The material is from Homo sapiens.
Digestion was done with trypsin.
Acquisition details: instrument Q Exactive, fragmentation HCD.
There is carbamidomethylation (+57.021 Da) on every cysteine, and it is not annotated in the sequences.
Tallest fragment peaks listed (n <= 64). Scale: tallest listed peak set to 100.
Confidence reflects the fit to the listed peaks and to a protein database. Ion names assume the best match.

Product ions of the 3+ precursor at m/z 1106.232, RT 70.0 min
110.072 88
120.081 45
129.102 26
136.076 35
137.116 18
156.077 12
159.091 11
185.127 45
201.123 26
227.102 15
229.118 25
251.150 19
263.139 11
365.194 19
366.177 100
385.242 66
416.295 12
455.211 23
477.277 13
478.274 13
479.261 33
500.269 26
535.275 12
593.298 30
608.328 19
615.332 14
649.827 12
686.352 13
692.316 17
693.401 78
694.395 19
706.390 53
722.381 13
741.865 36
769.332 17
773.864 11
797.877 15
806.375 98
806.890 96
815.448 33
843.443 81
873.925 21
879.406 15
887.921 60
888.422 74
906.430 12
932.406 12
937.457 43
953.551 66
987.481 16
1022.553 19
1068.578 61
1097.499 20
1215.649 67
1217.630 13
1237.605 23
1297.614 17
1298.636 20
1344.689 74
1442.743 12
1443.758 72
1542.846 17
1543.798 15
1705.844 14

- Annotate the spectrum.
  * 185.127 = y1 +R(+10.01)
* 385.242 = y3 +SI
* 500.269 = y4 +D
* 693.401 = y6 +GK(+8.01)
* 953.551 = y8 +FL
* 477.277 = y8++
* 1068.578 = y9 +D
* 1215.649 = y10 +F
* 608.328 = y10++
* 1344.689 = y11 +E
* 1443.758 = y12 +V
* 722.381 = y12++
* 1237.605 = y21++
* 229.118 = b2 +VE
* 366.177 = b3 +H
* 479.261 = b4 +I
* 593.298 = b5 +N
* 706.390 = b6 +L
* 843.443 = b7 +H
* 535.275 = b9++ +PE
* 741.865 = b13++
* 887.921 = b15++ +EY
* 937.457 = b16++ +V
* 797.877 = b14-NH3++
* 879.406 = b15-NH3++
* 201.123 = a2
* 815.448 = a7
* 227.102 = internal PE
* 251.150 = internal HI
* 263.139 = internal YV
* 365.194 = internal HIN
* 455.211 = internal PELD
* 478.274 = internal HINL
* 110.072 = imm H
* 120.081 = imm F
* 136.076 = imm Y
* 888.422 = b15++ iso1

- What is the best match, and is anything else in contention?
    VEHINLHPELDGQEYVVEFDFLGK(+8.01)DSIR(+10.01) [probable]